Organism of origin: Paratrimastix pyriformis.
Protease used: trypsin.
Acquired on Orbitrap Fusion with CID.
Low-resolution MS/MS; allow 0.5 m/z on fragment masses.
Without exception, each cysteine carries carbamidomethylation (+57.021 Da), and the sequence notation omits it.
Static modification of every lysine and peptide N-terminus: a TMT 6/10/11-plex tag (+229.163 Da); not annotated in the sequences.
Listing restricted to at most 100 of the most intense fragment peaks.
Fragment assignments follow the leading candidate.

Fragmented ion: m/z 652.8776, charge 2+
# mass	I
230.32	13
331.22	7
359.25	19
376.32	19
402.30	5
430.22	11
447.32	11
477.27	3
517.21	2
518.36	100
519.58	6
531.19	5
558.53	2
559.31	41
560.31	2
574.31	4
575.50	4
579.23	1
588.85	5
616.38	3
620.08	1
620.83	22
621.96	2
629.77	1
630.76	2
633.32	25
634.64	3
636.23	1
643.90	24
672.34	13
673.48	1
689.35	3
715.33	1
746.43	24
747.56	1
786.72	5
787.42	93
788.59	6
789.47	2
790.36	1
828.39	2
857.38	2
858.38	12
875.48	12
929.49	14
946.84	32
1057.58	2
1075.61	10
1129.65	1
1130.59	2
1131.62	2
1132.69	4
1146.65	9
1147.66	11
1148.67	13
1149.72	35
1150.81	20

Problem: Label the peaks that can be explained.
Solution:
376.32 → y1
447.32 → y2
518.36 → y3
633.32 → y4
746.43 → y5
875.48 → y6
359.25 → b1
430.22 → b2
559.31 → b3
672.34 → b4
787.42 → b5
858.38 → b6
929.49 → b7
616.38 → y4-NH3
331.22 → a1
402.30 → a2
531.19 → a3
643.90 → precursor-H2O++
560.31 → b3 isotope
673.48 → b4 isotope
747.56 → y5 isotope
788.59 → b5 isotope

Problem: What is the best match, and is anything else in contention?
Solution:
#1 EAEIDAAK (0.99)

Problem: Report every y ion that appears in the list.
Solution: y1, y2, y3, y4, y5 and y6.

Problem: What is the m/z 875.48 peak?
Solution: m/z 875.48 is assigned as y6, that is, the last 6 residues (EIDAAK), charge 1+.

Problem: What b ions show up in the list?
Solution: b1, b2, b3, b4, b5, b6 and b7.